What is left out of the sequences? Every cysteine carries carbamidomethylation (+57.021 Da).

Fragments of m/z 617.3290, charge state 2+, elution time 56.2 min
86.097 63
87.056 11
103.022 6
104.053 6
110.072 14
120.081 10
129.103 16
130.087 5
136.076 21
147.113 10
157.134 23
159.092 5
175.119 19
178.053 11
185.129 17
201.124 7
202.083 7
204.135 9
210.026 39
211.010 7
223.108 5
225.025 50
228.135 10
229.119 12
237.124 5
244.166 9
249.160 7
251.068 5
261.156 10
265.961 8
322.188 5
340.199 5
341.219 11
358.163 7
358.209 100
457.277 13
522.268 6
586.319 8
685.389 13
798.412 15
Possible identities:
1. LANSYVEVPGGK (firm, 99%)
Modifications: none; Theoretical neutral mass: 1232.6401 Da; Bond coverage: 8 of 11; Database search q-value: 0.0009; Measured neutral mass: 1232.643 Da
Peak annotations:
86.097,immonium L/I
87.056,immonium N
129.103,y1-H2O
130.087,y1-NH3
136.076,immonium Y
147.113,y1
157.134,a2
185.129,b2
201.124,internal VE-CO
202.083,internal NS
204.135,y2
229.119,internal VE
261.156,y3
340.199,y4-H2O
358.209,y4
457.277,y5
586.319,y6
685.389,y7

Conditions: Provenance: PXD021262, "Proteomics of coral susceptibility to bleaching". Conditions of this sample: organism: Montipora capitata; material: coral tissue and skeletal matrix. Cleaved with trypsin. Instrument and fragmentation method: Q Exactive, HCD.